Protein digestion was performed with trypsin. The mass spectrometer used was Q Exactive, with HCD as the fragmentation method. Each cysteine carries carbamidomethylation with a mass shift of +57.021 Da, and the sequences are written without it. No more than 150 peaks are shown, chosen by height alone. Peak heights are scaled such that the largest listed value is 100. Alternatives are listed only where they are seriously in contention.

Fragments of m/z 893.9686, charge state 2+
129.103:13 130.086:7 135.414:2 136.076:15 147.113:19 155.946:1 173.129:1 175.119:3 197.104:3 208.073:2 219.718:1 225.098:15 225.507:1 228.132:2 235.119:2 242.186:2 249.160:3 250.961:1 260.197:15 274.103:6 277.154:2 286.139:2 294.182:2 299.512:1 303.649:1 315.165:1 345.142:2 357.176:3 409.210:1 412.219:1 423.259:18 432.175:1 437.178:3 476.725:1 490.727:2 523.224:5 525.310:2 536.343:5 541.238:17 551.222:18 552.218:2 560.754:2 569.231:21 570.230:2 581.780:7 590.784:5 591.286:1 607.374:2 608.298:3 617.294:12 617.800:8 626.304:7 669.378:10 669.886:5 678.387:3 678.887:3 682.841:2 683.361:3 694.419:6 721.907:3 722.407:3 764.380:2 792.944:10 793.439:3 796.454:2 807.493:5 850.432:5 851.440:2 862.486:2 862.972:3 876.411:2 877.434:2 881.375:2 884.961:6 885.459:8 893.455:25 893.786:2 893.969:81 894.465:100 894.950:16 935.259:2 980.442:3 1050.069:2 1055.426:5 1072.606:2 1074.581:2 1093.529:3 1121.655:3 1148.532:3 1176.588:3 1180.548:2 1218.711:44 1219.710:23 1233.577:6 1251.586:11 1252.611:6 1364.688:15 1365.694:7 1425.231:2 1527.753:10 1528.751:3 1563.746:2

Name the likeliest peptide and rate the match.
SDAASHPSQVLSAIYIK
Confidence: 99%
Close rivals: n/a

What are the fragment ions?
129.10	y1-H2O
130.09	y1-NH3
136.08	immonium Y
147.11	y1
197.10	int. SH-CO
225.10	int. SH
228.13	int. QV
235.12	int. HP
242.19	y2-H2O
249.16	int. IY-CO
260.20	y2
274.10	b3
277.15	int. IY
315.17	int. SQV
345.14	b4
412.22	int. PSQV
423.26	y3
432.18	b5
490.73	b10++
536.34	y4
541.24	a6
551.22	b6-H2O
569.23	b6
570.23	b6 13C
581.78	b12-H2O++
590.78	b12++
591.29	b12++ 13C
607.37	y5
617.29	b13-H2O++
617.80	b13-H2O++ 13C
626.30	b13++
669.38	y12-H2O++
678.39	y12++
678.89	y12++ 13C
682.84	b14++
694.42	y6
721.91	y13++
722.41	y13++ 13C
764.38	b15++
792.94	y15++
793.44	y15++ 13C
807.49	y7
881.38	b9
884.96	p-H2O++
885.46	p-NH3++
893.97	p++
894.47	p++ 13C
980.44	b10
1093.53	b11
1121.66	y10
1180.55	b12
1218.71	y11
1219.71	y11 13C
1233.58	b13-H2O
1251.59	b13
1364.69	b14
1365.69	b14 13C
1527.75	b15
1528.75	b15 13C

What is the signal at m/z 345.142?
The peak at m/z 345.142 is b4: the first 4 residues (SDAA), charge 1+.

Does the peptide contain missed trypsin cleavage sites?
No missed cleavages.

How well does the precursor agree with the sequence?
Calc. m/z 893.9703, error -1.9 ppm.

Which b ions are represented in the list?
b3, b4, b5, b6, b9, b10, b11, b12, b13, b14 and b15.